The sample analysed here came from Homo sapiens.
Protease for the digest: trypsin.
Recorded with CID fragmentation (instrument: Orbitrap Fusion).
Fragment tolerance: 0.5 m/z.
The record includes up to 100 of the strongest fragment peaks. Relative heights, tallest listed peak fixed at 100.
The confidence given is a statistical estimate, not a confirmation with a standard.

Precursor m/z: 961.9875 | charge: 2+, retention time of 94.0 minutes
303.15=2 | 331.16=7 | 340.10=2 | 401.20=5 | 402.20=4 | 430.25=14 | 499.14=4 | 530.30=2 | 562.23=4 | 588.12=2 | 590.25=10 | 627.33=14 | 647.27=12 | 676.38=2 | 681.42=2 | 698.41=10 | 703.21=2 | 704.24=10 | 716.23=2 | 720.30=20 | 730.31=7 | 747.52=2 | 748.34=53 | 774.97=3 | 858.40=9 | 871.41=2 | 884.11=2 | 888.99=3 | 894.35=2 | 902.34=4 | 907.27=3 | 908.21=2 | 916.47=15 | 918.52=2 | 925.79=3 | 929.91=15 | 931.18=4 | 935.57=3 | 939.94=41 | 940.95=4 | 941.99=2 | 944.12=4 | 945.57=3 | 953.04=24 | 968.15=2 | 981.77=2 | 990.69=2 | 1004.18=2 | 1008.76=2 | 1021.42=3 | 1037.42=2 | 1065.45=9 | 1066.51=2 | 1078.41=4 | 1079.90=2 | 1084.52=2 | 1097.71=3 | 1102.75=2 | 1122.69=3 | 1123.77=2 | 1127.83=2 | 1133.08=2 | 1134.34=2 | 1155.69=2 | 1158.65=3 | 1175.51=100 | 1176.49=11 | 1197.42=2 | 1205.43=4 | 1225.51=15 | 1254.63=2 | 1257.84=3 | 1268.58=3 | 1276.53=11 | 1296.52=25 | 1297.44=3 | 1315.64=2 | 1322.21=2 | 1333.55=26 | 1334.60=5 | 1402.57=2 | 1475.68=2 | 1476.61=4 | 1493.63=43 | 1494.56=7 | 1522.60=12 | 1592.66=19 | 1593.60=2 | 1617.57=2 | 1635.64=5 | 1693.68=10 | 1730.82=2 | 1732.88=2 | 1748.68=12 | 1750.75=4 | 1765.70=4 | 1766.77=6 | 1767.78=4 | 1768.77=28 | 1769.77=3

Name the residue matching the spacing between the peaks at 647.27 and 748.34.
The interval measures 101.07 and matches threonine (T), residue mass 101.05.

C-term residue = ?
Residue: arginine (R).

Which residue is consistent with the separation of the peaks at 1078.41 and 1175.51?
The spacing of 97.10 matches proline (P), whose residue mass is 97.05.

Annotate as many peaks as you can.
303.15	a1
331.16	b1
401.20	y3
430.25	b2
530.30	y4
562.23	a3
590.25	b3
627.33	y5
647.27	b4
698.41	y6
720.30	a5
730.31	b5-H2O
748.34	b5
858.40	y7
902.34	b7
953.04	precursor-H2O++
1021.42	y8
1065.45	b8
1066.51	b8 iso1
1078.41	y9
1175.51	y10
1176.49	y10 iso1
1225.51	b9
1268.58	a10
1276.53	y11
1296.52	b10
1297.44	b10 iso1
1333.55	y12
1334.60	y12 iso1
1476.61	y13-NH3
1493.63	y13
1494.56	y13 iso1
1522.60	b12
1592.66	y14
1593.60	y14 iso1
1635.64	b13
1730.82	b14-H2O
1748.68	b14

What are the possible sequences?
(tmt)-TVC(cam)GTPGYC(cam)APEILR (prob. 0.99)